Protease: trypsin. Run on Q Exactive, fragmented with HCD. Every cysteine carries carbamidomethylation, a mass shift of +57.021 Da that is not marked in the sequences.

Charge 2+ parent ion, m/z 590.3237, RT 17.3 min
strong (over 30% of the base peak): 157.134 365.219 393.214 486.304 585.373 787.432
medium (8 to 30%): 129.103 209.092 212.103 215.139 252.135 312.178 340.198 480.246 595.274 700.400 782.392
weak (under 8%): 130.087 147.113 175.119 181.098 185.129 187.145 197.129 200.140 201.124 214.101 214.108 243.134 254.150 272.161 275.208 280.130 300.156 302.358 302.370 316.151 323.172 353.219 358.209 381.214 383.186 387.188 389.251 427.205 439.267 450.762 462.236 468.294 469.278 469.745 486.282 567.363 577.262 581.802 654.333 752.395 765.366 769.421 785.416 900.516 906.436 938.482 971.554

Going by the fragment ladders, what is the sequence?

The precursor is at m/z 590.3237, its charge is 2+, and its neutral mass is 1178.633 Da.

y-ion series, C-terminus onward, starting at 19.018 (water plus a proton):
y1 147.113: +128.095 = K
y2 275.208: +128.095 = K
y3 389.251: +114.043 = N
y4 486.304: +97.053 = P
y5 585.373: +99.069 = V
y6 700.400: +115.027 = D
y7 787.432: +87.032 = S
y8 900.516: +113.084 = L/I
y9 971.554: +71.038 = A
Between the last y ion and the whole peptide (MH+): 208.09 = a gap consistent with A + H

Take a proton (1.007) as the start and read the b series from the N-terminus:
b2 209.092: +208.085 = a gap consistent with A + H
b3 280.130: +71.038 = A
b4 393.214: +113.084 = L/I
b5 480.246: +87.032 = S
b6 595.274: +115.028 = D

The steps fix [208.085 Da]ALSDVPNKK, where a mass stands for residues that they leave open. Leu and Ile weigh the same, so both are written L.

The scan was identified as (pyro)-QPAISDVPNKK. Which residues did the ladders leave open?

- (pyro)-QP: calculated 208.085, observed 208.085
Calculated mass 1178.630 Da; observed 1178.633 Da.

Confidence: 99%
Peak labels: y7 787.43 | y4 486.30 | AI-CO internal 157.13 | a4 365.22 | y5 585.37 | b4 393.21 | PNK internal 340.20 | y6 700.40 | a3 252.14 | b2 209.09 | y1-H2O 129.10 | b5 480.25 | PN internal 212.10 | b6 595.27 | y9 971.55 | y1 147.11 | a2 181.10 | AI internal 185.13 | y2 275.21 | AIS internal 272.16 | y4-NH3 469.28 | y3 389.25 | y8 900.52 | y7-H2O 769.42 | VP internal 197.13 | AISD internal 387.19 | b5-H2O 462.24 | b6-H2O 577.26 | y8 2+ 450.76 | y4-H2O 468.29 | y9 2+ 486.28 | ISD internal 316.15 | AIS-H2O internal 254.15 | y1-NH3 130.09 | b3 280.13 | IS internal 201.12 | VPNK internal 439.27